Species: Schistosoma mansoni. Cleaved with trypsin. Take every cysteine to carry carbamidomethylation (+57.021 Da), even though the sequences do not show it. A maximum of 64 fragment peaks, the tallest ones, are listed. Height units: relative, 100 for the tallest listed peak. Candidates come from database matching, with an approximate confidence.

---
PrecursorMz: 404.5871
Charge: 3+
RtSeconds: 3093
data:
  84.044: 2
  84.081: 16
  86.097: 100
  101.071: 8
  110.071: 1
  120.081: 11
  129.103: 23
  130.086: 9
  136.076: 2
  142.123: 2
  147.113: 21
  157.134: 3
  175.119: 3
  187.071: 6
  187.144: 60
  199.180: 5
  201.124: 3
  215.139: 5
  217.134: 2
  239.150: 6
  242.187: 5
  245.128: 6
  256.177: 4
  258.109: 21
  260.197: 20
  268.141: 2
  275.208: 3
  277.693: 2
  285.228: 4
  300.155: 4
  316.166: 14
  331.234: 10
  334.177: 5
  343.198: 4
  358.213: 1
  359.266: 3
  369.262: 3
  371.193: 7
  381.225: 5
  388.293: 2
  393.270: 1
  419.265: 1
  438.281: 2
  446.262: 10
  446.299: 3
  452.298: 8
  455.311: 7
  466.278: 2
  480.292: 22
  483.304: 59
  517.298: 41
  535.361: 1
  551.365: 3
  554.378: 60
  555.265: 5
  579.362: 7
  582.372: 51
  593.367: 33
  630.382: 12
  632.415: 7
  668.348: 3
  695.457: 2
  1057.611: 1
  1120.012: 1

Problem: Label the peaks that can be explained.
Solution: {"147.113": "y1", "260.197": "y2", "331.234": "y3", "446.262": "y4", "517.298": "y5", "630.382": "y6", "256.177": "b2", "369.262": "b3", "483.304": "b4", "582.372": "b5", "695.457": "b6", "129.103": "y1-H2O", "130.086": "y1-NH3", "242.187": "y2-H2O", "239.150": "b2-NH3", "120.081": "b2-NH3 2+", "466.278": "b4-NH3", "455.311": "a4", "554.378": "a5", "187.071": "int AD", "258.109": "int ADA", "300.155": "int LAD", "371.193": "int LADA", "84.081": "immonium K-NH3", "86.097": "immonium L/I"}

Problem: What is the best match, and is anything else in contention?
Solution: VRLNVLADALK, 99%

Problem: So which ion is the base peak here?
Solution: It is immonium L/I at m/z 86.097: the immonium ion of leucine or isoleucine.

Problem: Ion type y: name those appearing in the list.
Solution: y1, y2, y3, y4, y5 and y6.